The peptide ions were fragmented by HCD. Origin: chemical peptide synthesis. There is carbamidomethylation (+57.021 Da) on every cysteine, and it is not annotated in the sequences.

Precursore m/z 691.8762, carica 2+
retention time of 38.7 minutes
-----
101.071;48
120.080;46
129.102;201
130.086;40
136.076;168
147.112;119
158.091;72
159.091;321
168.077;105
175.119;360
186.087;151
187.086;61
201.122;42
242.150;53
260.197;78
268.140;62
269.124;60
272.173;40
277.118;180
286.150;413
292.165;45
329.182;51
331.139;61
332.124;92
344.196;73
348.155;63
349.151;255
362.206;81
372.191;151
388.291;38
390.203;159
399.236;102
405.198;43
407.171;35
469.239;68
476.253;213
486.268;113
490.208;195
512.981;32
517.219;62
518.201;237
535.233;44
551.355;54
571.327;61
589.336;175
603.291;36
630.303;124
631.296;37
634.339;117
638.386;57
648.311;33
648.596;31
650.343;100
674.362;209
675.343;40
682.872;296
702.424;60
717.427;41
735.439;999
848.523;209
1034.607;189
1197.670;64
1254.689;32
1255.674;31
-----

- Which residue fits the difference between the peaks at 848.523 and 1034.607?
  The peaks are 186.084 apart, matching tryptophan (W) with residue mass 186.079.

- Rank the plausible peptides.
  QGYWLPSYKLK
Chance of being right: 99%

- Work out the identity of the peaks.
  101.07 [a1]; 129.10 [y1-H2O]; 130.09 [y1-NH3]; 136.08 [imm Y]; 147.11 [y1]; 158.09 [a2]; 159.09 [imm W]; 168.08 [b2-H2O]; 186.09 [b2]; 260.20 [y2]; 292.17 [int YK]; 331.14 [b3-H2O]; 332.12 [b3-NH3]; 348.16 [int PSY]; 349.15 [b3]; 388.29 [y3]; 407.17 [int GYW]; 476.25 [int PSYK]; 517.22 [b4-H2O]; 518.20 [b4-NH3]; 535.23 [b4]; 551.36 [y4]; 589.34 [int PSYKL]; 630.30 [b5-H2O]; 631.30 [b5-NH3]; 638.39 [y5]; 648.31 [b5]; 682.87 [precursor-H2O²⁺]; 717.43 [y6-H2O]; 735.44 [y6]; 848.52 [y7]; 1034.61 [y8]; 1197.67 [y9]; 1254.69 [y10]

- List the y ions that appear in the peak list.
  y1, y2, y3, y4, y5, y6, y7, y8, y9 and y10.

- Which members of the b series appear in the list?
  b2, b3, b4 and b5.

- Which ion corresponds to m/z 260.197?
  The peak at m/z 260.197 belongs to y2, i.e. the last 2 residues (LK), charge 1+.

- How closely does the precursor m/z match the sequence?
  -1.1 ppm, based on a calculated m/z of 691.8770.